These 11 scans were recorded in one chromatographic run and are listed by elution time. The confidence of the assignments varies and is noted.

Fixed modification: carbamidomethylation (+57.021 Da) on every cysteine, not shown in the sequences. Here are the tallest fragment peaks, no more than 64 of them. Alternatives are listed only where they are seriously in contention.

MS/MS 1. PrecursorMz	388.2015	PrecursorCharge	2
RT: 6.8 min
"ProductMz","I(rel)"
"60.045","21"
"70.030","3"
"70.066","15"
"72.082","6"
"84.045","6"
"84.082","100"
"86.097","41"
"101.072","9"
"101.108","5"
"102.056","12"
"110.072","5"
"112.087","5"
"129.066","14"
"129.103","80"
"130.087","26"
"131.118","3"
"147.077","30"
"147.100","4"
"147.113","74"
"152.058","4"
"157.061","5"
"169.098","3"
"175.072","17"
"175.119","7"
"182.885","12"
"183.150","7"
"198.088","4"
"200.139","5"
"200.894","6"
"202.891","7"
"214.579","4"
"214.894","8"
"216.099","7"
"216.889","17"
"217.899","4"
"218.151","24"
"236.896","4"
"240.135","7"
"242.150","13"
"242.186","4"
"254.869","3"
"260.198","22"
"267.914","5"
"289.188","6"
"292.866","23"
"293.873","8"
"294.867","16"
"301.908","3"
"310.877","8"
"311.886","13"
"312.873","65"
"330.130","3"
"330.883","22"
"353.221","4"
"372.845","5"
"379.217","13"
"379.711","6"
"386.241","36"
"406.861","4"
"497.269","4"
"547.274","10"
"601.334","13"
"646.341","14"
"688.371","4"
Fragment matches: 147.113 y1 +K | 218.151 y2 +A | 289.188 y3 +A | 386.241 y4 +P | 601.334 y6 +SQ | 688.371 y7 +S | 175.072 b2 +SS | 129.103 y1-18 | 130.087 y1-17 | 200.139 y2-18 | 497.269 y5-17 | 157.061 b2-18 | 60.045 a1 | 147.077 a2 | 240.135 internal-PAA | 70.066 Imm-P | 84.045 Imm-Q-17 | 84.082 Imm-K-17 | 101.072 Imm-Q | 101.108 Imm-K
Putative peptide: SSSQPAAK 0.99
Elemental formula: C31H54N10O13; Bond coverage: 6 of 7; Neutral mass: 774.388 Da

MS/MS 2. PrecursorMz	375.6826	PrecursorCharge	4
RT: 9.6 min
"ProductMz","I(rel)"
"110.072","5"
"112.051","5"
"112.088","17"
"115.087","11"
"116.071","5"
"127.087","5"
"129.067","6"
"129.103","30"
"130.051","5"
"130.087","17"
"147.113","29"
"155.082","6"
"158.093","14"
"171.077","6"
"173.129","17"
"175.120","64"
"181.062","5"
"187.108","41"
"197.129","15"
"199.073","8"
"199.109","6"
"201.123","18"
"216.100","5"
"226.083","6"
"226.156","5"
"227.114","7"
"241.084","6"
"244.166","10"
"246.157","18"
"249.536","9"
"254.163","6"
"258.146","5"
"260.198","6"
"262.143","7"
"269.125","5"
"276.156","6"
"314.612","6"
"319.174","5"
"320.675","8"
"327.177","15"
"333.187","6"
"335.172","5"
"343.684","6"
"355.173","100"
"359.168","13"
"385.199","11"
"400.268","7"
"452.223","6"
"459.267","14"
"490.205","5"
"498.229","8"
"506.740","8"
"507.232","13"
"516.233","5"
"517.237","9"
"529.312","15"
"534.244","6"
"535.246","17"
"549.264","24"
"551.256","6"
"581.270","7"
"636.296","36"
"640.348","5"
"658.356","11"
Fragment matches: 147.113 y1 +K | 244.166 y2 +P | 400.268 y3 +R | 529.312 y4 +E | 658.356 y5 +E | 129.103 y1-18 | 130.087 y1-17 | 226.156 y2-18 | 640.348 y5-18 | 320.675 y5-18^2 | 385.199 y6-18^2 | 506.740 y8-18^2 | 507.232 y8-17^2 | 199.073 b2-18 | 355.173 b3-18 | 452.223 b4-18 | 581.270 b5-18 | 112.088 Imm-R-17
Putative peptide: ESRPENEEERPK 0.90
Elemental formula: C60H98N20O25; Bond coverage: 5 of 11; Neutral mass: 1498.701 Da

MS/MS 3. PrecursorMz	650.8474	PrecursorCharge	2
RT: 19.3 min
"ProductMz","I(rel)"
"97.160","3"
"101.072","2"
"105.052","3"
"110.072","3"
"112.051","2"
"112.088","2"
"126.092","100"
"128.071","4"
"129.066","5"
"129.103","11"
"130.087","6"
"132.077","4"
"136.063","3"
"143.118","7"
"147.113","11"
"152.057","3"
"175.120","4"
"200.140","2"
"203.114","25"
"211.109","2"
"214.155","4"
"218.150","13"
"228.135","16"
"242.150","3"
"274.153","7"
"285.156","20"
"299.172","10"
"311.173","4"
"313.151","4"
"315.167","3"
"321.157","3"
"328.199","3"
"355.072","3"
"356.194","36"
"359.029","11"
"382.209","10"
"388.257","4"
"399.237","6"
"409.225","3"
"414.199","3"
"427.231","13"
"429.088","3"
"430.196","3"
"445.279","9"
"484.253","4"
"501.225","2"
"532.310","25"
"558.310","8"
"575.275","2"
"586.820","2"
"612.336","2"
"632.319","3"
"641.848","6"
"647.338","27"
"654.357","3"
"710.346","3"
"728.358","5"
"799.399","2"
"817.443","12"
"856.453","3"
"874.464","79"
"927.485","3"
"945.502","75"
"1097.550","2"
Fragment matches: 175.120 y1 +R | 945.502 y9 | 228.135 b3 +GGI | 285.156 b4 +G | 356.194 b5 +A | 200.140 a3 | 328.199 a5 | 641.848 precursor-18^2 | 242.150 internal-IGA | 299.172 internal-GIGA | 112.088 Imm-R-17
Putative peptide: GGIGAGLGGGLCRR 0.40 / LGGWNITGPWAK with an M+1 precursor 0.30
Neutral mass: 1299.680 Da

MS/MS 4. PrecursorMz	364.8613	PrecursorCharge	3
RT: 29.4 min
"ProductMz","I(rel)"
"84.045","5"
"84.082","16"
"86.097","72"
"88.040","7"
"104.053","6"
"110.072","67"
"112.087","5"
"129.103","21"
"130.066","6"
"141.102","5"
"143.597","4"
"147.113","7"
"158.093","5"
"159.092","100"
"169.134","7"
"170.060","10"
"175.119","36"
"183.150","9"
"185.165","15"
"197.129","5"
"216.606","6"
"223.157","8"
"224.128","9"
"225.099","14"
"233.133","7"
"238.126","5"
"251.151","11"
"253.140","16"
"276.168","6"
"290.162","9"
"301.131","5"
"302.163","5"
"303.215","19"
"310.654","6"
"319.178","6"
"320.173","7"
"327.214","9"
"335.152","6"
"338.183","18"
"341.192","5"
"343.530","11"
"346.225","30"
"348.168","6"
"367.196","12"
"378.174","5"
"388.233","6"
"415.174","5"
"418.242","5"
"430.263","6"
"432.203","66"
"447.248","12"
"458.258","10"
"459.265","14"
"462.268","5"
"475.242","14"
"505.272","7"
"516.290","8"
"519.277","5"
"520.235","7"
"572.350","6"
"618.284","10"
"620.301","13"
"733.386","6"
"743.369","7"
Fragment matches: 175.119 y1 +R | 303.215 y2 +K | 418.242 y3 +D | 505.272 y4 +S | 253.140 y4^2 | 620.301 y5 +D | 310.654 y5^2 | 733.386 y6 +L | 367.196 y6^2 | 158.093 y1-17 | 143.597 y2-17^2 | 197.129 b2-64 | 233.133 a2 | 343.530 precursor-64^3 | 84.082 Imm-K-17 | 86.097 Imm-L/I | 88.040 Imm-D | 104.053 Imm-M | 112.087 Imm-R-17
Putative peptide: M(+15.99)LVLDSDKR 0.99
Elemental formula: C45H81N13O16S; Bond coverage: 6 of 8; Neutral mass: 1091.562 Da
Likely also present: HSIHWPCR, charge 3, m/z 364.84; its peaks: 225.099 b2 | 335.152 y2 | 338.183 b3 | 432.203 y3 | 475.242 b4 | 618.284 y4

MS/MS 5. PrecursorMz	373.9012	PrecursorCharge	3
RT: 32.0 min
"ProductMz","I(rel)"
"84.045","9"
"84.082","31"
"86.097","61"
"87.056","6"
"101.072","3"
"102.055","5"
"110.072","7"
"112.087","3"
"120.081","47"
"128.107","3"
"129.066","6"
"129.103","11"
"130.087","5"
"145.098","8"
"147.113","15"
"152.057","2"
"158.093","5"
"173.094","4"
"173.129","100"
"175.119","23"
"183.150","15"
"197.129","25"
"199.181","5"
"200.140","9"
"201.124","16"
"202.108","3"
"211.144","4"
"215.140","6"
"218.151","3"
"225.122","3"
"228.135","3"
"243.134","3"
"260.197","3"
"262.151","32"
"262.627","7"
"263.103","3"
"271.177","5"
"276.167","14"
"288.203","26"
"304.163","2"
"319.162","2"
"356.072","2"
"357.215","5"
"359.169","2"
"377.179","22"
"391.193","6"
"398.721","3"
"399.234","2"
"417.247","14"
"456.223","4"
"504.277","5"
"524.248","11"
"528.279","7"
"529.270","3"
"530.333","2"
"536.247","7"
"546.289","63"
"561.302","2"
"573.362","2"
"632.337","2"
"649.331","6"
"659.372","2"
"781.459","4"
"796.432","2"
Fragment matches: 147.113 y1 +K | 319.162 y3 +GD | 456.223 y4 +H | 781.459 y7 +LLV | 129.103 y1-18 | 130.087 y1-17 | 218.151 b4-17^2 | 84.082 Imm-K-17 | 86.097 Imm-L/I | 110.072 Imm-H
Putative peptide: KPILLVHGDK 0.90
Elemental formula: C52H90N14O13; Bond coverage: 4 of 9; Neutral mass: 1118.682 Da

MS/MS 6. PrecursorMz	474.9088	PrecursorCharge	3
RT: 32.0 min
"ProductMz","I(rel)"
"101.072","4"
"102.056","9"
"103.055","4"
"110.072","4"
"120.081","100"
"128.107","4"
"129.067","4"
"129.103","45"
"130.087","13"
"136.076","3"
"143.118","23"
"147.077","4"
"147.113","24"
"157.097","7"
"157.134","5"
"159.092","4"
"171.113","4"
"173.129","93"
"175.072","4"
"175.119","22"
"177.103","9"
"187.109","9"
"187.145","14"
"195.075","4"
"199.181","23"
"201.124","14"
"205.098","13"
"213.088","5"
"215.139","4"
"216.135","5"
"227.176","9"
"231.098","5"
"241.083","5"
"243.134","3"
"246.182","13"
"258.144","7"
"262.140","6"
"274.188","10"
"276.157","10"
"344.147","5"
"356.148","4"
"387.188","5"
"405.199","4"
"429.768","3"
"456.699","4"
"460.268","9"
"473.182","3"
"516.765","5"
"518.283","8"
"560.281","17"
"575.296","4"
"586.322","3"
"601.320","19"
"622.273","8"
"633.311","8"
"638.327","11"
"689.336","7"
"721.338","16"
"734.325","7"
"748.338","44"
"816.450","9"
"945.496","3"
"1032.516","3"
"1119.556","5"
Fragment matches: 147.113 y1 +K | 246.182 y2 +V | 601.320 y5 +PEE | 816.450 y7 +SK | 945.496 y8 +E | 1032.516 y9 +S | 516.765 y9^2 | 1119.556 y10 +S | 560.281 y10^2 | 638.327 y12^2 +GV | 205.098 b2 +FG | 129.103 y1-18 | 130.087 y1-17 | 177.103 a2 | 356.148 internal-PEE | 102.056 Imm-E | 120.081 Imm-F
Putative peptide: FGVSSESKPEEVK 0.99
Elemental formula: C62H99N15O23; Bond coverage: 9 of 12; Neutral mass: 1421.705 Da

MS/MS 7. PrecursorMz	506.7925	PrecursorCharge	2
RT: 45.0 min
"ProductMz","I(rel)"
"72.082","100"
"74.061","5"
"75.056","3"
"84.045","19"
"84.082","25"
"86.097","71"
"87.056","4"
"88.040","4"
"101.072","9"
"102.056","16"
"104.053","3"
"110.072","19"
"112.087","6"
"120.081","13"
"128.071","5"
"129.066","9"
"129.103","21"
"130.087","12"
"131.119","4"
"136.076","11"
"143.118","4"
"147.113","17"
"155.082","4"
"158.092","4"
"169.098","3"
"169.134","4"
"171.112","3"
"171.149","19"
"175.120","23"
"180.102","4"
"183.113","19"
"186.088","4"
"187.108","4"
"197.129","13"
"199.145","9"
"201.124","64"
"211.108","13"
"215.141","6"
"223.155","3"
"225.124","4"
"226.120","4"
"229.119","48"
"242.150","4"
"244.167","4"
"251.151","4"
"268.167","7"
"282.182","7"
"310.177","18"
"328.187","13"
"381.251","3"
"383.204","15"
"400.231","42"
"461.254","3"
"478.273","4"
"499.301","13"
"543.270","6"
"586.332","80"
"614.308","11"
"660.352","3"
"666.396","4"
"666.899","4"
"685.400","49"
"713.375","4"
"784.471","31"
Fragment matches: 175.120 y1 +R | 400.231 y3 +PQ | 499.301 y4 +V | 586.332 y5 +S | 685.400 y6 +V | 784.471 y7 +V | 229.119 b2 +EV | 328.187 b3 +V | 158.092 y1-17 | 383.204 y3-17 | 211.108 b2-18 | 310.177 b3-18 | 102.056 a1 | 201.124 a2 | 169.098 internal-VS-18 | 169.134 internal-VP-28 | 171.149 internal-VV-28 | 187.108 internal-VS | 197.129 internal-VP | 199.145 internal-VV | 226.120 internal-PQ | 72.082 Imm-V | 84.045 Imm-E-18 | 101.072 Imm-Q | 112.087 Imm-R-17
Putative peptide: EVVVSVPQR 0.99
Elemental formula: C44H77N13O14; Bond coverage: 6 of 8; Neutral mass: 1011.570 Da

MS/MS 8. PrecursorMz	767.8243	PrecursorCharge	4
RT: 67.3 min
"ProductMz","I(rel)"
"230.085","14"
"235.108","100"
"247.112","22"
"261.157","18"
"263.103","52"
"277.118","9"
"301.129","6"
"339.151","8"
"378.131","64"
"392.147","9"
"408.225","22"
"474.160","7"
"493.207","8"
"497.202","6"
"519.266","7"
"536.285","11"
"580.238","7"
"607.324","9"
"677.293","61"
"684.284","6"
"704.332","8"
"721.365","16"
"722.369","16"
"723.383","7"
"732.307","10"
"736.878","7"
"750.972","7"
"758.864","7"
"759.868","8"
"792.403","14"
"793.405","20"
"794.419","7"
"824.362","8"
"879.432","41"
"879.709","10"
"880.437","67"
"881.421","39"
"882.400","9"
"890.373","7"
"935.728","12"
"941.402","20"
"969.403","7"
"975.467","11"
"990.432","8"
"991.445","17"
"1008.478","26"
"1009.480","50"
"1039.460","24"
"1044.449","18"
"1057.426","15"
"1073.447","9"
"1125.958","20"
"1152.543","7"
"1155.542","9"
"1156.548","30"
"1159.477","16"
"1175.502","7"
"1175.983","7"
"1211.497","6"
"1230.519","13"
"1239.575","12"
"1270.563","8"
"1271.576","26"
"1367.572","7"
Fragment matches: 493.207 y4 | 580.238 y5 +S | 677.293 y6 +P | 339.151 y6^2 | 824.362 y7 +F | 1044.449 y9 +YG | 1159.477 y10 +D | 1230.519 y11 +A | 1367.572 y12 +H | 684.284 y12^2 | 1057.426 y18^2 | 1125.958 y19^2 +H | 750.972 y19^3 | 941.402 y24^3 | 247.112 b2 +VM(+15.99)
Putative peptide: VM(+15.99)WNTAVHSEFMHDHADYGFPSCEGK 0.90
Elemental formula: C134H186N36O42S3; Bond coverage: 11 of 25; Neutral mass: 3067.268 Da
Likely also present: DFDFESANAQFNK, charge 2, m/z 766.84; its peaks: 261.157 y2 | 263.103 b2 | 378.131 b3 | 408.225 y3 | 536.285 y4 | 607.324 y5 | 721.365 y6 | 792.403 y7 | 879.432 y8 | 1008.478 y9 | 1155.542 y10

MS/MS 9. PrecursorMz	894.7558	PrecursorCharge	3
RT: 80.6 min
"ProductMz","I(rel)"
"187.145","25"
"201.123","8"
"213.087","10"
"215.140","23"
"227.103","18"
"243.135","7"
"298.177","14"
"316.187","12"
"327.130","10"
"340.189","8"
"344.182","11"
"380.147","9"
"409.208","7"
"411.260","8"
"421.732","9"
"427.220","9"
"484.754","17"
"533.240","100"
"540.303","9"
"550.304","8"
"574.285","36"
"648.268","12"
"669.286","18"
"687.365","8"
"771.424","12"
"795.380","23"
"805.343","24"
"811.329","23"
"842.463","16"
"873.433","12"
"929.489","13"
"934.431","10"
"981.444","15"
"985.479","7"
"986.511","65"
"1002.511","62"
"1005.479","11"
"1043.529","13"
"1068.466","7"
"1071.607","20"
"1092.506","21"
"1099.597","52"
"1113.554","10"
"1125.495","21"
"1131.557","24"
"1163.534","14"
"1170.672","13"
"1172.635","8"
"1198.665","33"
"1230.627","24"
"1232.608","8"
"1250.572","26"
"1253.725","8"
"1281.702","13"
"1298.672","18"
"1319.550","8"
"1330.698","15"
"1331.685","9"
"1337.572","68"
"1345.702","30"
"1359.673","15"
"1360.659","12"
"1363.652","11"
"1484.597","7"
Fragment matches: 533.240 y4 | 648.268 y5 +D | 811.329 y6 +Y | 981.444 y8 +GI | 1068.466 y9 +S | 1125.495 y10 +G | 1337.572 y12 +PD | 669.286 y12^2 | 1484.597 y13 +M(+15.99) | 771.424 b6 | 842.463 b7 +A | 421.732 b7^2 | 929.489 b8 +S | 986.511 b9 +G | 1099.597 b10 +I | 550.304 b10^2 | 1198.665 b11 +V | 1345.702 b12 +M(+15.99) | 1319.550 y12-18 | 484.754 b9-18^2 | 1281.702 b12-64 | 1071.607 a10 | 1170.672 a11 | 873.433 precursor-64^3 | 213.087 internal-PD | 215.140 internal-LE-28 | 243.135 internal-LE
Putative peptide: RVLECLASGIVM(+15.99)PDGSGIYDPCEK 0.99
Elemental formula: C113H184N30O39S3; Bond coverage: 13 of 23; Neutral mass: 2681.246 Da

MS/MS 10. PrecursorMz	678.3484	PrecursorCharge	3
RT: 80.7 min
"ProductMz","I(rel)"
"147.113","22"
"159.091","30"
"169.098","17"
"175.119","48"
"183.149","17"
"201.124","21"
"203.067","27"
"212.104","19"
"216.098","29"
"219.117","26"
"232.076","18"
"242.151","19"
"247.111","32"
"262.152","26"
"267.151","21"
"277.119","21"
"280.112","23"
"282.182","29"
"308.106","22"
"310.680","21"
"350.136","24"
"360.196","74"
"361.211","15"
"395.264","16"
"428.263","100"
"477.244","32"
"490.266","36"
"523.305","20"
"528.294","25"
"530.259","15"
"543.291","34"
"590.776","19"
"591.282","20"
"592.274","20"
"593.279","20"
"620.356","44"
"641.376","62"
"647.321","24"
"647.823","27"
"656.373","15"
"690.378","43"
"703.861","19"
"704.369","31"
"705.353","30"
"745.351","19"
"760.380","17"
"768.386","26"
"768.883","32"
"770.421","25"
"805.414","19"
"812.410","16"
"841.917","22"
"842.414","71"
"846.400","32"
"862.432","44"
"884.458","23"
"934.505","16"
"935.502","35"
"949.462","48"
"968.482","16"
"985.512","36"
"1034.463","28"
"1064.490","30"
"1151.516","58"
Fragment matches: 175.119 y1 +R | 262.152 y2 +S | 490.266 y4 +EV | 690.378 y6 +SI | 805.414 y7 +D | 862.432 y8 +G | 949.462 y9 +S | 1064.490 y10 +D | 1151.516 y11 +S | 247.111 b2 +M(+15.99)V | 360.196 b3 +I | 528.294 b5 +PA | 641.376 b6 +L | 934.505 y18-18^2 | 219.117 a2 | 282.182 internal-IPA | 395.264 internal-IPAL
Putative peptide: M(+15.99)VIPALIQSDSGDSIEVSR 0.99
Elemental formula: C85H145N23O32S; Bond coverage: 13 of 18; Neutral mass: 2032.023 Da
Likely also present: SDFFELLSNHHLDSQSR, charge 3, m/z 677.99; its peaks: 203.067 b2 | 350.136 b3 | 477.244 y4 | 592.274 y5 | 705.353 y6 | 842.414 y7

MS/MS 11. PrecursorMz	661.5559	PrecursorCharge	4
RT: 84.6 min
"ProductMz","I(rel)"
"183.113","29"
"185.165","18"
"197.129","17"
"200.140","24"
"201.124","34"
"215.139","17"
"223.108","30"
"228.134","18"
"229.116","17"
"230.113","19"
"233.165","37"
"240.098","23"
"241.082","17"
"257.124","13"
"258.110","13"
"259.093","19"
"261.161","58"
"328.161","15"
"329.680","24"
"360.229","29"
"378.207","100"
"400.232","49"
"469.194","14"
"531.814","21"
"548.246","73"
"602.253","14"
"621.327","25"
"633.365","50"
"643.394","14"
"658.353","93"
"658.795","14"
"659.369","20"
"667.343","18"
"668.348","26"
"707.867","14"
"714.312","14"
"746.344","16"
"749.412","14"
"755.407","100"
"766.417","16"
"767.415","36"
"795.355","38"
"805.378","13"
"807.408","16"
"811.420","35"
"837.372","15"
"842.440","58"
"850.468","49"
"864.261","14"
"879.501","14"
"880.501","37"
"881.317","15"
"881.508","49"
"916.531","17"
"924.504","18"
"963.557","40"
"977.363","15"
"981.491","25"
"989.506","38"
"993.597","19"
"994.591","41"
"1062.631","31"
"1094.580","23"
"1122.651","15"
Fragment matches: 400.232 y3 +PQR | 602.253 y9^2 | 658.795 y10^2 +L | 837.372 y13^2 +TQQ | 229.116 b2 +EV | 795.355 y6-18 | 714.312 y11-17^2 | 805.378 y13-64^2 | 469.194 b4-18 | 201.124 a2
Putative peptide: EVEELEQLTQQLM(+15.99)QDM(+15.99)EHPQR 0.90
Elemental formula: C108H175N31O42S2; Bond coverage: 5 of 20; Neutral mass: 2642.194 Da
Likely also present: GAAGALLVYDITR, charge 2, m/z 660.37; its peaks: 257.124 b4 | 328.161 b5 | 667.343 y5 | 766.417 y6 | 879.501 y7

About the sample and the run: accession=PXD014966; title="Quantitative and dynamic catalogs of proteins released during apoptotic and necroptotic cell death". The origin of the sample is Homo sapiens. The study maps proteins released by human myeloid cells undergoing TNF-induced apoptosis or necroptosis using label-free proteomics in time-course experiments. These runs are total proteomes of cells treated with vehicle, a caspase inhibitor, or TNF plus a SMAC mimetic for 1 to 7 hours. enzyme=trypsin. Spectra were acquired by HCD fragmentation.